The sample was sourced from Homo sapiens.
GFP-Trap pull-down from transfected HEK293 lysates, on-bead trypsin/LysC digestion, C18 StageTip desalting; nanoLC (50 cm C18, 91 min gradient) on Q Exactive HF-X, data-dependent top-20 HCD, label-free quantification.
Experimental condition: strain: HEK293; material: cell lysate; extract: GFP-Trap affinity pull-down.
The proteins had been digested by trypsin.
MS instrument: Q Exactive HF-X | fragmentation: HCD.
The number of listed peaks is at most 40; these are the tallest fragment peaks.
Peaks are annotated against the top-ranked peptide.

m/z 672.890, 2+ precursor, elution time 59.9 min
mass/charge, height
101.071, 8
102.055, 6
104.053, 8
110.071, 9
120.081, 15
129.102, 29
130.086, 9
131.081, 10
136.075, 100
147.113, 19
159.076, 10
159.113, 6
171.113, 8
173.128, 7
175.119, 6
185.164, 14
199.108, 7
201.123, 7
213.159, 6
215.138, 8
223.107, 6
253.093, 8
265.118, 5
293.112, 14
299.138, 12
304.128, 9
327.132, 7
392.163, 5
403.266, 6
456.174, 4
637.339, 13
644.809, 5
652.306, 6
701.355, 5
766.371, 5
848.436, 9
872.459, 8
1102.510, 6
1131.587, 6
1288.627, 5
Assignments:
- y1 +K, 147.113
- y1-H2O, 129.102
- y1-NH3, 130.086
- a2, 101.071
ID: GAPTTSLISVAVTK - 60% or something else - 40%
Observed mass: 1343.765 Da